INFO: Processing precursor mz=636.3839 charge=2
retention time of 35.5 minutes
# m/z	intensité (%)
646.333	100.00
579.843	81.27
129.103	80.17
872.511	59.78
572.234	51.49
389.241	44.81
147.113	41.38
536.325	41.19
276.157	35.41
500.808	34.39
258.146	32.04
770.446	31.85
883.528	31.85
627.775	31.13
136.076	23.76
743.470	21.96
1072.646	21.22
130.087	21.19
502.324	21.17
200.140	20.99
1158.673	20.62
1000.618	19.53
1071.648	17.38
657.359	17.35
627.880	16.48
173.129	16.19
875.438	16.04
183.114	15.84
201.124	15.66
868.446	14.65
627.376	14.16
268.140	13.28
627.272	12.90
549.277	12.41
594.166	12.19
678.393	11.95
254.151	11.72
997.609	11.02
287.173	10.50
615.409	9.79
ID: ISAKEQIILEK 99%
Monoisotopic mass: 1270.7497 Da
Share of listed intensity explained: 72%
Bond coverage: 10 of 10
From protein: PALM2-AKAP2 fusion protein (PALM2AKAP2, Q9Y2D5)
Protein positions: 101-111
Protein's organism: Homo sapiens
Order not fixed by the main ion series: none
Matched peaks: 147.113 -> y(1)+, 276.157 -> y(2)+, 389.241 -> y(3)+, 502.324 -> y(4)+, 615.409 -> y(5)+, 743.470 -> y(6)+, 872.511 -> y(7)+, 1000.618 -> y(8)+, 500.808 -> y(8)++, 1071.648 -> y(9)+, 536.325 -> y(9)++, 1158.673 -> y(10)+, 579.843 -> y(10)++, 201.124 -> b(2)+, 657.359 -> b(6)+, 770.446 -> b(7)+, 883.528 -> b(8)+, 129.103 -> y(1)-H2O+, 130.087 -> y(1)-NH3+, 258.146 -> y(2)-H2O+, 183.114 -> b(2)-H2O+, 254.151 -> b(3)-H2O+, 173.129 -> a(2)+, 627.376 -> prec-H2O++, 200.140 -> internal AK, 287.173 -> internal SAK, 627.880 -> prec-H2O++ M+1, 1072.646 -> y(9)+ M+1

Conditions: The sample is from Homo sapiens. The data were collected using HCD fragmentation.